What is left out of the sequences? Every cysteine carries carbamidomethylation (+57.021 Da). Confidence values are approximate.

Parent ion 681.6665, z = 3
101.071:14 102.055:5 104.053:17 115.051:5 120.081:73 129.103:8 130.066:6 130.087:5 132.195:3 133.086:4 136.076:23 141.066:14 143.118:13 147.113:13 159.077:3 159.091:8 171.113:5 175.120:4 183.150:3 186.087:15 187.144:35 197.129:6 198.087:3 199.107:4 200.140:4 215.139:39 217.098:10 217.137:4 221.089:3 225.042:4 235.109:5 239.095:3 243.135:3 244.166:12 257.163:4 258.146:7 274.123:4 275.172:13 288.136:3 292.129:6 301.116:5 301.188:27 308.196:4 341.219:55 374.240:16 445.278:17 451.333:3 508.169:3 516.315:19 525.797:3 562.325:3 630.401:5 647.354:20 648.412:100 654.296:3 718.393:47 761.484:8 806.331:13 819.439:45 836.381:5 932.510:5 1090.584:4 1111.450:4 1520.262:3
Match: GGADDGYAVFSALTAMAAVQK [99%]
Modifications: none | Theoretical neutral mass: 2041.9779 Da | Error: -0.1 ppm | Explained intensity: 62% | Cleavages seen: 13 of 20 | From protein: Peptidase M20/M25/M40, putative (Tb06.28F21.350, Q581E8) | Residues: 129-149 | Protein's organism: Trypanosoma brucei
Explained peaks:
| m/z | ion |
|---|---|
| 120.081 | F immonium |
| 718.393 | y7 |
| 819.439 | y8 |
| 215.139 | int LT |
| 187.144 | int LT-CO |
| 136.076 | Y immonium |
| 647.354 | y6 |
| 516.315 | y5 |
| 104.053 | M immonium |
| 445.278 | y4 |
| 374.240 | y3 |
| 186.087 | b3 |
| 141.066 | int SA-H2O |
| 101.071 | Q immonium |
| 143.118 | int AV-CO |
| 147.113 | y1 |
| 806.331 | b9 |
| 275.172 | y2 |
| 129.103 | y1-H2O |
| 258.146 | y2-NH3 |
| 292.129 | int GYA |
| 197.129 | int LT-H2O |
| 235.109 | int YA |
| 115.051 | b2 |
| 171.113 | int AV |
| 301.116 | b4 |
| 130.087 | y1-NH3 |
| 257.163 | y2-H2O |
| 1090.584 | y11 |
| 274.123 | int AMA |
| 159.077 | int SA |

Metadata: The biological material was derived from Trypanosoma brucei. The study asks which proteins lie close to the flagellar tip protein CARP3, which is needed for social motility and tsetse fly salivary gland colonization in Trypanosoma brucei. Sample conditions: material: cells; time: bloodstream form. The proteins were cleaved with trypsin. The data come from Q Exactive. Fragment peaks have been charge-reduced to 1+ wherever their charge could be determined.